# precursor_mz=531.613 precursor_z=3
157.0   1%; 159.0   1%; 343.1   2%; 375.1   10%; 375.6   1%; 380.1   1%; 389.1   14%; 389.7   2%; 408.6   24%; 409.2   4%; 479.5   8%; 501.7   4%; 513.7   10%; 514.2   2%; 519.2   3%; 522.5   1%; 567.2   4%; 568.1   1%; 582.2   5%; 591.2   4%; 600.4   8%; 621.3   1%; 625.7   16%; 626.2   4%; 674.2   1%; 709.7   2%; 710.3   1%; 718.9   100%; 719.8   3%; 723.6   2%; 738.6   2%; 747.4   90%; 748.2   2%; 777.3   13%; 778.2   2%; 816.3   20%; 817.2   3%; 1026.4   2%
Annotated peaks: 777.3 y7 | 389.1 y7^2 | 718.9 y14^2 | 816.3 b8 | 408.6 b8^2 | 625.7 b12^2 | 778.2 y7 M+1 | 817.2 b8 M+1
Interpretation: RDGSETGLLSSFPVK (fairly high, 90%)
Chemical formula: C69H113N19O24
Calculated monoisotopic mass: 1591.8206 Da
Share of listed intensity explained: 51%
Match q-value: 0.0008
Protein match: Cell adhesion molecule-related/down-regulated by oncogenes (CDON, Q4KMG0)
Residues: 543-557
Protein's organism: Homo sapiens
Measured neutral mass: 1591.817 Da
Residues whose order the peaks leave open: D2-L8, L9-F12, P13-K15

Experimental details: Species: Homo sapiens. Cleaved with trypsin. MS instrument: LTQ Orbitrap Velos. The fragment scans are low resolution (about ±0.5 m/z).